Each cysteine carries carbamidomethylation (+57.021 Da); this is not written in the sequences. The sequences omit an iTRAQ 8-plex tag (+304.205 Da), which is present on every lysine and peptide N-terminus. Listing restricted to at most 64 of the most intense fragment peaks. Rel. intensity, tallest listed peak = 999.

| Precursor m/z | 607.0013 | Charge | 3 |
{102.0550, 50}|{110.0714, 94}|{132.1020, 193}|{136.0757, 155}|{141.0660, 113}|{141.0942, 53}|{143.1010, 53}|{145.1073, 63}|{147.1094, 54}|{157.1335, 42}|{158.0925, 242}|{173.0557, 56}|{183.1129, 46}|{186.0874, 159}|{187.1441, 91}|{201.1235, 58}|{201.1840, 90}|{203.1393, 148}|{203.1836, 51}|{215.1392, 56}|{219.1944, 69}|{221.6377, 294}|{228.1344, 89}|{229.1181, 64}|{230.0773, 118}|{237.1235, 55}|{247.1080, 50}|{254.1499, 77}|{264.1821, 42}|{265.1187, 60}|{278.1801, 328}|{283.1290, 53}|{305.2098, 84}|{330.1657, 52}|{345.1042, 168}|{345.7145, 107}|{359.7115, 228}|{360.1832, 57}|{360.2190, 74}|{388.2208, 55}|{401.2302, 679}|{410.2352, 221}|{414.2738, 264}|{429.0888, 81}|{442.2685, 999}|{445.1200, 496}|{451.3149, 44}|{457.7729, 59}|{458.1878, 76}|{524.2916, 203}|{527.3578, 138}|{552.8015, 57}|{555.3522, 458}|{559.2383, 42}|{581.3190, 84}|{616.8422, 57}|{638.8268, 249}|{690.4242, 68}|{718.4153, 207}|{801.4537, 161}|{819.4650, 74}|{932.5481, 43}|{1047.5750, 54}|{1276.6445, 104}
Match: HLYTLDGGDIINAL, probability 99%
PTMs: only the fixed ones | Chemical formula: C75[13C]7H131N20[15N]O25 | Error: -0.5 ppm | Explained intensity: 79% | Cleavages seen: 11 of 13 | Precursor neutral mass: 1817.982 Da | Order taken from the database: I10-N12
Peak identities: 110.07 [imm(H)] | 132.10 [y1] | 136.08 [imm(Y)] | 158.09 [internal-NA-CO] | 173.06 [internal-DG] | 186.09 [internal-NA] | 187.14 [internal-TL-CO] | 201.12 [internal-LD-CO] | 203.14 [y2] | 215.14 [internal-TL] | 221.64 [b1++] | 228.13 [internal-IN] | 229.12 [internal-LD] | 230.08 [internal-DGG] | 237.12 [internal-YT-CO] | 247.11 [internal-YT-H2O] | 265.12 [internal-YT] | 278.18 [b2++] | 305.21 [tag ion] | 330.17 [internal-TLD] | 345.10 [internal-DGGD] | 359.71 [b3++] | 360.22 [b3++ 13C] | 401.23 [b4-H2O++] | 410.24 [b4++] | 414.27 [a1] | 442.27 [b1] | 457.77 [b5-H2O++] | 524.29 [b6++] | 527.36 [a2] | 552.80 [b7++] | 555.35 [b2] | 581.32 [b8++] | 638.83 [b9++] | 690.42 [a3] | 718.42 [b3] | 801.45 [b4-H2O] | 819.47 [b4] | 932.55 [b5] | 1047.58 [b6] | 1276.64 [b9]

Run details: The sample analysed here came from Rattus rattus. Experimental condition: material: INS-1E insulinoma cells; strain: INS-1E. The proteins underwent trypsin digestion. Which instrument and fragmentation? LTQ Orbitrap Velos and HCD.